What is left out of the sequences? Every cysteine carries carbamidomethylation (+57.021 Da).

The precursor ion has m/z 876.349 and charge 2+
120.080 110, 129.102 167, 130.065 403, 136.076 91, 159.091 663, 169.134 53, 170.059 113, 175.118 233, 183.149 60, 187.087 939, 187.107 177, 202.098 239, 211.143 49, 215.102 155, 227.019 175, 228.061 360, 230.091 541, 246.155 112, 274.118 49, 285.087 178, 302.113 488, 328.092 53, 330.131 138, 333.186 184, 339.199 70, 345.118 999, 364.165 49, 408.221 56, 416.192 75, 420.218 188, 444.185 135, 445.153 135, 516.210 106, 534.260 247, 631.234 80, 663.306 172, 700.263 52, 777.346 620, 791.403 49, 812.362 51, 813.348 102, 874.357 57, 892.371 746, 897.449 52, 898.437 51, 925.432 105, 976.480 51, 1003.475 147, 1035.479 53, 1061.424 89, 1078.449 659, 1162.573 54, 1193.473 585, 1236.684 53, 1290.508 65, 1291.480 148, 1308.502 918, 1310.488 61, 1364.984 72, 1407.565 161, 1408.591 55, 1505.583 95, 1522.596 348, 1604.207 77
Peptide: (carb)-WDVDDWDNENSSAR (very likely, 85%); else something else (long shot, 15%)
Modifications: carbamylation on the N-terminus
Chemical formula: C72H98N22O30
Calculated monoisotopic mass: 1750.6819 Da
Bond coverage: 13 of 13
Source protein: Spectrin beta chain, non-erythrocytic 1 (SPTBN1, Q01082)
Taxon: Homo sapiens
Fragment ions: {"175.12": "y1", "246.16": "y2", "333.19": "y3", "420.22": "y4", "534.26": "y5", "663.31": "y6", "777.35": "y7", "892.37": "y8", "1078.45": "y9", "1193.47": "y10", "1308.50": "y11", "1407.57": "y12", "1522.60": "y13", "230.09": "b1", "345.12": "b2", "444.19": "b3", "874.36": "y8-H2O", "1061.42": "y9-NH3", "1291.48": "y11-NH3", "202.10": "a1", "416.19": "a3", "187.11": "int DV-CO", "215.10": "int DV", "274.12": "int DW-CO", "302.11": "int DW", "330.13": "int DVD", "445.15": "int DVDD", "516.21": "int VDDW", "159.09": "imm. W"}

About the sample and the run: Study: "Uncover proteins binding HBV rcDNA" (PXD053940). This sample is of Homo sapiens origin. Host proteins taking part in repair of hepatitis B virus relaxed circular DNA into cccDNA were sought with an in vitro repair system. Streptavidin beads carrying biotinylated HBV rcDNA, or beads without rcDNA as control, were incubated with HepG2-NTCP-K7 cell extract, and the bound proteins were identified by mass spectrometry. Sample conditions: strain: HepG2-NTCP-K7; material: cell extract; time: 5 min; extract: streptavidin bead pull-down, urea elution. Proteins were digested with trypsin. Recorded with HCD fragmentation (instrument: Orbitrap Exploris 480).